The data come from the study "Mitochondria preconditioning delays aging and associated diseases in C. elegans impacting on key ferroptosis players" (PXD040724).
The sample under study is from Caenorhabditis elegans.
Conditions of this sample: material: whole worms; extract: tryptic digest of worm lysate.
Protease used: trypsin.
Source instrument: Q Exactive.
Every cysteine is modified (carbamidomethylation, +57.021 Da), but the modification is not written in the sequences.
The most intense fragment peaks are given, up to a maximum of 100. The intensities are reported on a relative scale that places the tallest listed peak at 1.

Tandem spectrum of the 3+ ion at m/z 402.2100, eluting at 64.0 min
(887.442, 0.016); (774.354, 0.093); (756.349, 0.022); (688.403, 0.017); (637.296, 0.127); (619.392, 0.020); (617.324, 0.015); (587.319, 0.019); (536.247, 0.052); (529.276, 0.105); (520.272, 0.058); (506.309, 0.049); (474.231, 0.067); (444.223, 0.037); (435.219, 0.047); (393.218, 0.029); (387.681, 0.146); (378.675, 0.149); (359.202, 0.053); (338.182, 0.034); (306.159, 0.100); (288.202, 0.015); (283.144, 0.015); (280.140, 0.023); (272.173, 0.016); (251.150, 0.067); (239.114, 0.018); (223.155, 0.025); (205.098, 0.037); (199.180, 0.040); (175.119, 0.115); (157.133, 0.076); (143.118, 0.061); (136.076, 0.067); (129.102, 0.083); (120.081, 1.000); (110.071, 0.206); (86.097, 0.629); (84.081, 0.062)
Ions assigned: y1 (175.119), y2 (306.159), y4 (536.247), y5 (637.296), y6 (774.354), y6++ (387.681), y7 (887.442), y7++ (444.223), y9++ (529.276), b2 (205.098), y6-H2O (756.349), y6-H2O++ (378.675), y7-H2O++ (435.219), y9-H2O++ (520.272), int LH-CO (223.155), int HT (239.114), int LH (251.150), immonium L/I (86.097), immonium H (110.071), immonium F (120.081)
Interpretation: FGLLHTTEMR
Match confidence: 99%
PTMs: none | Calculated monoisotopic mass: 1203.6070 Da | Explained intensity: 80%